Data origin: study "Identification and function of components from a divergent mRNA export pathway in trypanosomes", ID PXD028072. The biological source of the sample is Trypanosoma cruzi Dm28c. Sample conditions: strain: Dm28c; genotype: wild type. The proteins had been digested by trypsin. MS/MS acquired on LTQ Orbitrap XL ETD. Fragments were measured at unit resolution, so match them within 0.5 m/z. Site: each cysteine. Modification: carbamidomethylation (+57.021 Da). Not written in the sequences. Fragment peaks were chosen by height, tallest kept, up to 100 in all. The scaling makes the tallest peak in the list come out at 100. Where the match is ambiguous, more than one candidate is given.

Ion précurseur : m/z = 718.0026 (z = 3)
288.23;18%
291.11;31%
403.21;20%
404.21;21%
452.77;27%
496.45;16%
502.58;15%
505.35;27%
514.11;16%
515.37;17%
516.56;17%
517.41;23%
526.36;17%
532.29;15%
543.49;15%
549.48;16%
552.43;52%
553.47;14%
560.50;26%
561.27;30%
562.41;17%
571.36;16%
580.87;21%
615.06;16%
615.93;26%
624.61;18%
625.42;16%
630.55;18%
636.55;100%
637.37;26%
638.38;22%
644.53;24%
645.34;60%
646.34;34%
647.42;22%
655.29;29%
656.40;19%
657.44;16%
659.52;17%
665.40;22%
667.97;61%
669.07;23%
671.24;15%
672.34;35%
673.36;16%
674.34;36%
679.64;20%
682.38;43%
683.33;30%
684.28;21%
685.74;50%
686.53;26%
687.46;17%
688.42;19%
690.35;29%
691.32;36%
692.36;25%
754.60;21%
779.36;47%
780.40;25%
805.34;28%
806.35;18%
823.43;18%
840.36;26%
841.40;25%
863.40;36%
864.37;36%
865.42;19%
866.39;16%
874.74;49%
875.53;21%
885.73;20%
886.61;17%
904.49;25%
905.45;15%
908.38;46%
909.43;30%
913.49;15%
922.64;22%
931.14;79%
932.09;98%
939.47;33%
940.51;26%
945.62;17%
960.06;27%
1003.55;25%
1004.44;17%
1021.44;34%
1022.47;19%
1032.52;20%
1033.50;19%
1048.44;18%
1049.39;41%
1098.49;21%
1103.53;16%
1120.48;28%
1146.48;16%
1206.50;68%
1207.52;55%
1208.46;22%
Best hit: M(ox)REIVCVQAGQCGN(deam)QIGSK
Confidence: moderate
Not ruled out: M(ox)REIVCVQAGQ(deam)CGNQIGSK (very weak)
Too few site-determining ions to place the modification firmly.
Measured neutral mass: 2150.986 Da
Peak assignments, taking the likeliest candidate:
ion	m/z
y3	291.11
b6²⁺	403.21
y4	404.21
b7²⁺	452.77
y5	532.29
b9²⁺	552.43
b10²⁺	580.87
b5	645.34
y13²⁺	674.34
y14²⁺	754.60
b6	805.34
b6 M+1	806.35
y8	864.37
y8 M+1	865.42
b15²⁺	874.74
b7	904.49
b7 M+1	905.45
b17²⁺	960.06
b8	1032.52
y10	1049.39
b9	1103.53
y11	1120.48